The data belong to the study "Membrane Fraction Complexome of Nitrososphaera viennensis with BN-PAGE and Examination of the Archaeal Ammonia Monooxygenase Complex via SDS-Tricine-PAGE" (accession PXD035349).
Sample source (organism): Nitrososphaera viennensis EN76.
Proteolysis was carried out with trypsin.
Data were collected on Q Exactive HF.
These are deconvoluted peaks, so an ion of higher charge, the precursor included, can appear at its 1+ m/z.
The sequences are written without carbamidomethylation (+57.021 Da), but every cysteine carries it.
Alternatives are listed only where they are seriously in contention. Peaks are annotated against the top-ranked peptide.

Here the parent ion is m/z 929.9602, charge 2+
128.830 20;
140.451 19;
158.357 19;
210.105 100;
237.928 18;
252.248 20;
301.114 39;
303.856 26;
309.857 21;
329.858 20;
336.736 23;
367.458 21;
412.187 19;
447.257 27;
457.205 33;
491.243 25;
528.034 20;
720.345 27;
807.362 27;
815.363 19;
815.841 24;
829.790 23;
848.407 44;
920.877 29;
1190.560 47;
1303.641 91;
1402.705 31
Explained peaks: 301.11 (NDA internal); 457.21 (b(5)); 491.24 (y(4)); 720.35 (y(7)); 848.41 (y(9)); 1190.56 (y(12)); 1303.64 (y(13)); 1402.71 (y(14))
Shortlist:
  GVNDAVIDLNGASAADQTK (prob. 90%)
PTMs: none
Chemical formula: C76H127N23O31
Error: -0.5 ppm
Backbone bonds with an ion: 6 of 18
Protein's organism: Nitrososphaera viennensis